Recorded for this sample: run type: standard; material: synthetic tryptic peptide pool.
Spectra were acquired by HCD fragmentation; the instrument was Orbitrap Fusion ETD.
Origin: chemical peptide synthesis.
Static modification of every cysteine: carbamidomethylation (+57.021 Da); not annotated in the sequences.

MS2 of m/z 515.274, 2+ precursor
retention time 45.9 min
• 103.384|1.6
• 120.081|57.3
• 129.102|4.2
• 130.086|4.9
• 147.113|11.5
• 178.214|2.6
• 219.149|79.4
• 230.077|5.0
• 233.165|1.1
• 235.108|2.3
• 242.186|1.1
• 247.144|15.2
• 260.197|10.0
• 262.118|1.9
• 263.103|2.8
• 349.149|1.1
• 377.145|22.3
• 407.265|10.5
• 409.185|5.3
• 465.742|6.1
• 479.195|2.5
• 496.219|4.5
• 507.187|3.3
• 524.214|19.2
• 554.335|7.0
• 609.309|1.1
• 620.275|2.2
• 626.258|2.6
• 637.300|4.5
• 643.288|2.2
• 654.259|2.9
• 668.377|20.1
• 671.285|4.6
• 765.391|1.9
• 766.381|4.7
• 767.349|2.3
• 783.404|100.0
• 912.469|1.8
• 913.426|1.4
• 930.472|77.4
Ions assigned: [(783.40, "y6"), (219.15, "a2"), (930.47, "y7"), (120.08, "imm(F)"), (377.15, "internal FDN"), (668.38, "y5"), (524.21, "internal FDNF"), (247.14, "b2"), (147.11, "y1"), (407.27, "y3"), (260.20, "y2"), (554.34, "y4"), (465.74, "y7^2+"), (409.19, "internal NFF"), (230.08, "internal DN"), (130.09, "y1-NH3"), (766.38, "y6-NH3"), (129.10, "y1-H2O"), (263.10, "internal FD"), (235.11, "internal FD-CO"), (262.12, "internal NF"), (765.39, "y6-H2O"), (912.47, "y7-H2O"), (242.19, "y2-H2O")]
What it could be:
* VFDNFFIK [99%]
Modified residues: none; Molecular formula: C52H72N10O12; Calculated monoisotopic mass: 1028.5331 Da; Share of listed intensity explained: 92%; Neutral mass: 1028.533 Da; Order not shown by the fragments: none